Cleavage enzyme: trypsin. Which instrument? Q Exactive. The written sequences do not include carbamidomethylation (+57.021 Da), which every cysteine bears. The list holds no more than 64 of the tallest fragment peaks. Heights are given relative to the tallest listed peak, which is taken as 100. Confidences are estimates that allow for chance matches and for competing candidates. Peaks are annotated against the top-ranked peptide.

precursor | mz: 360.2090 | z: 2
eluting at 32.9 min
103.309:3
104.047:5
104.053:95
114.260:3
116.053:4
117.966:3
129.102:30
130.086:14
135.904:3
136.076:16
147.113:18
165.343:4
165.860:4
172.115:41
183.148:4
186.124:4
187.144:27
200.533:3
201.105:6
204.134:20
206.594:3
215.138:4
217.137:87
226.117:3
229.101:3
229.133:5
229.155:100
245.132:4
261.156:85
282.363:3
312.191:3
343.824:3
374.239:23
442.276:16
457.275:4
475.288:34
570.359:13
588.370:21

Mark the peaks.
147.113	y1
204.134	y2
261.156	y3
374.239	y4
475.288	y5
588.370	y6
245.132	b2
129.102	y1-H2O
130.086	y1-NH3
186.124	y2-H2O
457.275	y5-H2O
570.359	y6-H2O
217.137	a2
187.144	LT-CO internal
215.138	LT internal
104.053	imm(M)

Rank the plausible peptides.
1. MLTIGGK (near certain)

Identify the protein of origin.
Thiazole synthase (thiG, A0AAP3YFA3), residues 3 to 9.

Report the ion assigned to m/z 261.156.
m/z 261.156 is labelled y3, which refers to the last 3 residues (GGK), charge 1+.

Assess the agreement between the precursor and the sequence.
Compared with the calculated m/z (360.2096), the error amounts to -1.8 ppm.